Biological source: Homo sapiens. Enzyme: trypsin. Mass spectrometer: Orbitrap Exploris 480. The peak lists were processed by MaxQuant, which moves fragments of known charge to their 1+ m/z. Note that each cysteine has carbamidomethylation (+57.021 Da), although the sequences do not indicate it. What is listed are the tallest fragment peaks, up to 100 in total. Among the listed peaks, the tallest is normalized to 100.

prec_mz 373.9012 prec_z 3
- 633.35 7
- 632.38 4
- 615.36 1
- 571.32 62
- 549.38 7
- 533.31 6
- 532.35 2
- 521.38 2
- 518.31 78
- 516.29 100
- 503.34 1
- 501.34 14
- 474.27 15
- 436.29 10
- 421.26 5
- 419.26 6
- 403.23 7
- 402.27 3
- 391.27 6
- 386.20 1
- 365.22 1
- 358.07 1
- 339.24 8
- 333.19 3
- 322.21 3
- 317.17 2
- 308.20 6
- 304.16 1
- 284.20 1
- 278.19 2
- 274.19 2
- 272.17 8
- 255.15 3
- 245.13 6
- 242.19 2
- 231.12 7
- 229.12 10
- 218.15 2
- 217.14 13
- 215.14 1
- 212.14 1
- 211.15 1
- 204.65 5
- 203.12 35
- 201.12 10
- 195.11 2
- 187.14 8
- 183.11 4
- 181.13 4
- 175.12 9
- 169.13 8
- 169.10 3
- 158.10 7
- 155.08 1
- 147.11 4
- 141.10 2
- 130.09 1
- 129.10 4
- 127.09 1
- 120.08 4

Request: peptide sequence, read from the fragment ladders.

Taking the precursor at m/z 373.9012 with its charge of 3+, we get a neutral mass of 1118.682 Da.

Take water plus a proton (19.018) as the start and read the y series from the C-terminus:
y1 175.12: +156.10 = R
y2 304.16: +129.04 = E
y3 403.23: +99.07 = V
y4 474.27: +71.04 = A
y5 571.32: +97.05 = P
Taking the last y ion from MH+ leaves 548.37 = residues left unassigned

b series | from N-terminus | start H+ (1.007):
b2 242.19: +241.18 = maybe K + L/I; order not shown
b3 339.24: +97.05 = P
b4 436.29: +97.05 = P
b5 549.38: +113.09 = L/I

Combined: [241.18 Da]PPLPAVER. These steps give only the mass of each gap. L = Leu or Ile.

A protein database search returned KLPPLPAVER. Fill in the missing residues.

The gap of 241.18 is KL, calculated 241.179.
Its calculated mass is 1118.681 Da, and the precursor gives 1118.682.

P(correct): 99%
Marked peaks:
175.12	y1
242.19	b2
304.16	y2
308.20	internal LPP
322.21	b3-17
339.24	b3
386.20	y3-17
403.23	y3
436.29	b4
474.27	y4
521.38	a5
532.35	b5-17
549.38	b5
571.32	y5